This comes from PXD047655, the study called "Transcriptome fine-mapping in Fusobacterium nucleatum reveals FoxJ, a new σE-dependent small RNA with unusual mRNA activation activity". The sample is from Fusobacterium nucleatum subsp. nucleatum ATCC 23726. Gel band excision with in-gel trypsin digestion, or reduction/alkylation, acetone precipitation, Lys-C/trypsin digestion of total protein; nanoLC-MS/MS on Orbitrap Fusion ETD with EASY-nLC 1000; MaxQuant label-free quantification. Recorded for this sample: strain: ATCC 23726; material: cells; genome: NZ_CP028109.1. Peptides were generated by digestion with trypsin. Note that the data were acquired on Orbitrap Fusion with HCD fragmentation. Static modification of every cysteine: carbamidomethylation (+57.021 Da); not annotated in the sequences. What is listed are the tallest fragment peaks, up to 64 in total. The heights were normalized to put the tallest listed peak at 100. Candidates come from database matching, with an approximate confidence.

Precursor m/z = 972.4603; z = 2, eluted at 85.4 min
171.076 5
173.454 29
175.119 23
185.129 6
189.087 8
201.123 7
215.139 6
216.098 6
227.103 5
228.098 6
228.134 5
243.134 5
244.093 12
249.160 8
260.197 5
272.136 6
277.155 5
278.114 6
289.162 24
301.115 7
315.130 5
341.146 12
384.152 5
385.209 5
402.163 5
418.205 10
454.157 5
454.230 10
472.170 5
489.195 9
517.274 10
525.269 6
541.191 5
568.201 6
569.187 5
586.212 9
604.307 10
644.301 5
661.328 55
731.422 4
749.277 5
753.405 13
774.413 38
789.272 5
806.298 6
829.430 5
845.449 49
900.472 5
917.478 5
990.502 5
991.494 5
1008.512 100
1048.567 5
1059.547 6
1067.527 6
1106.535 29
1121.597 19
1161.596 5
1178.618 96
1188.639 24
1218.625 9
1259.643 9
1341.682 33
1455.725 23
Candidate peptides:
  STGNENYGIYALGSVENR 99%
Modified residues: none
Formula: C82H126N24O31
Calculated monoisotopic mass: 1942.9021 Da
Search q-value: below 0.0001
From protein: Autotransporter domain-containing protein (HMPREF0397_1624, D5REI9)
Residues: 1554-1571
Organism: Fusobacterium nucleatum
Neutral mass: 1942.906 Da
Peak labels: y9 1008.512, y11 1178.618, y6 661.328, y8 845.449, y7 774.413, y12 1341.682, y2 289.162, y13 1455.725, y1 175.119, y10 1121.597, int NE 244.093, y3 418.205, y4 517.274, y5 604.307, b6-NH3 586.212, b5 489.195, int IY-CO 249.160, b2 189.087, int GNE 301.115, y2-NH3 272.136, b8-NH3 806.298, int NE-CO 216.098, int AL 185.129, b3-H2O 228.098, int NY 278.114, y9-NH3 991.494, int TGNE 402.163, b5-NH3 472.170, y9-H2O 990.502, int IY 277.155, y11-NH3 1161.596, b7-NH3 749.277, y6-NH3 644.301, b2-H2O 171.076